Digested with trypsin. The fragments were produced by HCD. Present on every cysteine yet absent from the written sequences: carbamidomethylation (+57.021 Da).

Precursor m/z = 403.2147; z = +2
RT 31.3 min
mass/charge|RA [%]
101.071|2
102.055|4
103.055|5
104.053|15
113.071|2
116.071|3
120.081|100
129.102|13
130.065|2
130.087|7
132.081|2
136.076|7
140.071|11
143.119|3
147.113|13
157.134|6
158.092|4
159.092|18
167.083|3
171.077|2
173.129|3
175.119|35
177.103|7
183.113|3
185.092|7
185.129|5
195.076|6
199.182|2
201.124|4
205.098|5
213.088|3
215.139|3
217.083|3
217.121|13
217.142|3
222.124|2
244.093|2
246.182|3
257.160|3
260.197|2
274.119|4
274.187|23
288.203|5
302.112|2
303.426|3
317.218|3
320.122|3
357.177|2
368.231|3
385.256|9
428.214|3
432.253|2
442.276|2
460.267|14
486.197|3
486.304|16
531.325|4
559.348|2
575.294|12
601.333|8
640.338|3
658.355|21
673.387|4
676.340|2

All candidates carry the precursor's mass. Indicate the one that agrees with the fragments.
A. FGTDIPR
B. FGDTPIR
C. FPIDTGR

B. The b and y ions that match come to 5 for A, 8 for B and 2 for C.

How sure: 99%
Ions assigned: imm(F) (120.081); y1 (175.119); y6 (658.355); y4 (486.304); y3 (385.256); y5 (601.333); a2 (177.103); b2 (205.098); y2 (288.203); y1-NH3 (158.092); y6-H2O (640.338); b3 (320.122); y3-NH3 (368.231); int DT (217.083); b3-H2O (302.112)